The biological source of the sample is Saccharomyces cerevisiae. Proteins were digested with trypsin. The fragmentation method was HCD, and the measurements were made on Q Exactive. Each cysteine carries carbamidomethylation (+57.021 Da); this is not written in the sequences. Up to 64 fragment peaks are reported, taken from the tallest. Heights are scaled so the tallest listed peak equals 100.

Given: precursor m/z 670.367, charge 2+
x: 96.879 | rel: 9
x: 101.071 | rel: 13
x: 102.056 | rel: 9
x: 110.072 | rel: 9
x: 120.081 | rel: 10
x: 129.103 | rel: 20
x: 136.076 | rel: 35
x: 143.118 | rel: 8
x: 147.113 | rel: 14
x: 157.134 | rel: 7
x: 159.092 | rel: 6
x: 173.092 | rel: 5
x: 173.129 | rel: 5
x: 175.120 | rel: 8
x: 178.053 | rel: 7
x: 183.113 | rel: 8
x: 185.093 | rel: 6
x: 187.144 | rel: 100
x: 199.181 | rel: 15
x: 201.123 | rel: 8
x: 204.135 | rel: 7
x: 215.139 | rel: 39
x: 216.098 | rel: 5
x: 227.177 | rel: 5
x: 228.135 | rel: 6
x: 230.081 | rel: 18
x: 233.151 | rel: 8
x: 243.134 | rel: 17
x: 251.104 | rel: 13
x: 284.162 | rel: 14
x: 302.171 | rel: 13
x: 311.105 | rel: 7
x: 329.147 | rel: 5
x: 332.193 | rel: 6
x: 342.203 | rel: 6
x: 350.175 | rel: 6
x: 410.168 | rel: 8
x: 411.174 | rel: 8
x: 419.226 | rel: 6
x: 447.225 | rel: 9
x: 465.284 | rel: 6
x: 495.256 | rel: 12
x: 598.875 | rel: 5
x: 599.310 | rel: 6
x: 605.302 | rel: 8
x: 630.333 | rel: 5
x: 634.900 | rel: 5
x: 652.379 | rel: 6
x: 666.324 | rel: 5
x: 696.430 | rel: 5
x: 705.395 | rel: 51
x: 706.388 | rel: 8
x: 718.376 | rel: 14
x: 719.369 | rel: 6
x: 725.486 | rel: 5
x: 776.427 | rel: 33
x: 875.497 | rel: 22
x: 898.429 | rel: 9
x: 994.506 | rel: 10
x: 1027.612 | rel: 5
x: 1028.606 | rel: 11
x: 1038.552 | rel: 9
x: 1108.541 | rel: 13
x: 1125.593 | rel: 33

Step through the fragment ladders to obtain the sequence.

Precursor m/z 670.367 at 2+ works out to 1338.719 Da neutral mass.

From the C-terminus, the y series, with water plus one proton (19.018) as its origin:
y1 147.113: +128.095 = K
y2 204.135: +57.022 = G
y3 332.193: +128.058 = Q
y4 495.256: +163.063 = Y
y6 705.395: +210.139 = possibly L/I + P
y7 776.427: +71.032 = A
y8 875.497: +99.070 = V
y9 1038.552: +163.055 = Y
y10 1125.593: +87.041 = S
From the last y ion to the intact peptide (MH+): 214.13 = possibly L/I + T

b-ion ladder, read starting at the N-terminus, from a single proton (1.007):
b2 215.139: +214.132 = possibly L/I + T
b3 302.171: +87.032 = S

So far the sequence reads (214.132 Da)SYVA(210.139 Da)YQGK, with masses in place of the unread parts.

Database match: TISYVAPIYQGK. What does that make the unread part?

- TI: calculated 214.132, observed 214.132
- PI: calculated 210.137, observed 210.139
Peptide mass: 1338.718 Da (calculated).

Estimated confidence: very strong
Fragment matches: Imm-Q = 101.071 | y1-H2O = 129.103 | Imm-Y = 136.076 | y1 = 147.113 | int. IS-CO = 173.129 | int. IS-H2O = 183.113 | a2 = 187.144 | int. IS = 201.123 | y2 = 204.135 | b2 = 215.139 | int. SY = 251.104 | b3-H2O = 284.162 | b3 = 302.171 | y3 = 332.193 | b4-H2O = 447.225 | y4 = 495.256 | y6 = 705.395 | y7 = 776.427 | y8 = 875.497 | y9 = 1038.552 | y10 = 1125.593